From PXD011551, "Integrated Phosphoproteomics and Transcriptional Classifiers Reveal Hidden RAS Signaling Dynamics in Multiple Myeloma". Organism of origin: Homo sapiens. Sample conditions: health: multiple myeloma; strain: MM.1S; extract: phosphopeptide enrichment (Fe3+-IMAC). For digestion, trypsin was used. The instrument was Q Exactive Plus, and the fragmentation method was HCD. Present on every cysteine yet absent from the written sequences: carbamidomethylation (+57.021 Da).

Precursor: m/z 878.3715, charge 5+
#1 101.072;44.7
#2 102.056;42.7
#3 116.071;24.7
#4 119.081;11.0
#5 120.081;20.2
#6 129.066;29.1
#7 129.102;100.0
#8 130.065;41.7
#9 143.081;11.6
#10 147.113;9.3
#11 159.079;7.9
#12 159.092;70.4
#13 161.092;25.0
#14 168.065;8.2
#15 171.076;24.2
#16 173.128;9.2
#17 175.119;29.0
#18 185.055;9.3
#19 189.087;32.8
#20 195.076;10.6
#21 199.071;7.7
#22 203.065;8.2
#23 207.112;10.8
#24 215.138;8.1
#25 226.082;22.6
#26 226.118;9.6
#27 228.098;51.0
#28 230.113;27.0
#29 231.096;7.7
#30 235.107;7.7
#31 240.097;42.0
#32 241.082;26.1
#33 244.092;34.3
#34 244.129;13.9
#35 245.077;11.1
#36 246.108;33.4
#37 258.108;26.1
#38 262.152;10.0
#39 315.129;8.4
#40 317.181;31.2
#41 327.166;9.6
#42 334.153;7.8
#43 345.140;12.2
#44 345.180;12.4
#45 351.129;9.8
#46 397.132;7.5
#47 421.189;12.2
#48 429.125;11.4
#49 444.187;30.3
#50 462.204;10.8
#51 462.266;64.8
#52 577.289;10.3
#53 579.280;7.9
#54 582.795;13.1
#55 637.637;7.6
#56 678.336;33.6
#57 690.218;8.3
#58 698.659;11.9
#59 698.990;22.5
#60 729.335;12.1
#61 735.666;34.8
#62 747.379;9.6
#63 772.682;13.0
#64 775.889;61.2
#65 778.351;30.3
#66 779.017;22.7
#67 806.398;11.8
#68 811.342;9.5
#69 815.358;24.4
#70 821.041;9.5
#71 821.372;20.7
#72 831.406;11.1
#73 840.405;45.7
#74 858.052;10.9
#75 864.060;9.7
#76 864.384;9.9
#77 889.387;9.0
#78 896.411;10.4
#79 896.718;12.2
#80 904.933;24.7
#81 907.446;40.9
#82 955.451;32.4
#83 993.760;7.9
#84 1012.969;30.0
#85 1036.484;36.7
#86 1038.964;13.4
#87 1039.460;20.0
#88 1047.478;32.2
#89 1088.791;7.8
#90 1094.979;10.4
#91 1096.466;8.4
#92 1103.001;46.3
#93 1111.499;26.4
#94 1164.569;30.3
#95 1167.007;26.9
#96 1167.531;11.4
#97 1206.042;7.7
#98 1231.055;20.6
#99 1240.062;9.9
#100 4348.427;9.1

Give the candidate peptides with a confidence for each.
STGVSFWTQDSDENEQEQQS[Phospho]DTEEGSNKKETQTDSISR (prob. 0.99)

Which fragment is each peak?
175.119 (y1), 262.152 (y2), 462.266 (y4), 577.289 (y5), 678.336 (y6), 806.398 (y7), 907.446 (y8), 1036.484 (y9), 1164.569 (y10), 582.795 (y10^2), 747.379 (y13^2), 775.889 (y14^2), 840.405 (y15^2), 904.933 (y16^2), 955.451 (y17^2), 1012.969 (y18^2), 1096.466 (y19^2), 189.087 (b2), 246.108 (b3), 345.180 (b4), 579.280 (b6), 831.406 (y15-18^2), 896.411 (y16-17^2), 1047.478 (y19-98^2), 1111.499 (y20-98^2), 1240.062 (y22-98^2), 171.076 (b2-18), 228.098 (b3-18), 327.166 (b4-18), 161.092 (a2), 317.181 (a4), 185.055 (internal-DS-18), 203.065 (internal-DS), 207.112 (internal-SF-28), 226.118 (internal-GVS-18), 230.113 (internal-TQ), 231.096 (internal-TE), 235.107 (internal-SF), 240.097 (internal-EQ-18), 244.092 (internal-QD), 244.129 (internal-GVS), 245.077 (internal-DE), 258.108 (internal-EQ), 334.153 (internal-FW), 345.140 (internal-TQD), 421.189 (internal-SFW), 101.072 (Imm-Q), 102.056 (Imm-E), 120.081 (Imm-F), 159.092 (Imm-W)

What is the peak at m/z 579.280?
The peak at m/z 579.280 is b6: the first 6 residues (STGVSF), charge 1+.

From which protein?
Protein phosphatase 1 regulatory subunit 12A (PPP1R12A, O14974), residues 852 to 889.

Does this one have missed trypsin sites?
2 in total, after K28 and K29.